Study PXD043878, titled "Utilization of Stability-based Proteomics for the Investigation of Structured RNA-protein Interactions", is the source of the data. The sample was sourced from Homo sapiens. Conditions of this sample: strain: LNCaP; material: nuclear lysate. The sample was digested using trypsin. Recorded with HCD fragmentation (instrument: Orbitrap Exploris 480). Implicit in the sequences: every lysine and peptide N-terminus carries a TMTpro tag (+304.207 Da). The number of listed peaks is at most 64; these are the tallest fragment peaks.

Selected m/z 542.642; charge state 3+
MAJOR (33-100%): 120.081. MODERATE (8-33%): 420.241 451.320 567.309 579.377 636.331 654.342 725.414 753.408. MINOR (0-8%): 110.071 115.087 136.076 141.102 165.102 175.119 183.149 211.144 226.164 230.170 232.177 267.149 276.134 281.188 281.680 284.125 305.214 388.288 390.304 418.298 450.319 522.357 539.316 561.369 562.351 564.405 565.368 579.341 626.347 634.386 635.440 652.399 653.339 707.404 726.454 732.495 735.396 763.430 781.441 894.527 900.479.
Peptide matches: {"DFSVFFQK": "99%"}
Calculated monoisotopic mass: 1624.9110 Da
Explained intensity: 75%
Protein: Mitochondrial proton/calcium exchanger protein (LETM1, O95202)
Protein's organism: Homo sapiens
Observed mass: 1624.904 Da
Stretches of unproven order: none
Annotation: y_1 +K at 451.320, y_1^2+ at 226.164, y_2 +Q at 579.377, y_3 +F at 726.454, b_1 +D at 420.241, b_2 +F at 567.309, b_3 +S at 654.342, b_4 +V at 753.408, b_5 +F at 900.479, y_2-H2O at 561.369, y_2-NH3 at 562.351, y_2-NH3^2+ at 281.680, b_3-H2O at 636.331, b_4-H2O at 735.396, a_2 at 539.316, a_3 at 626.347, a_4 at 725.414, int(FQ) at 276.134, immonium F at 120.081, intact tag at 305.214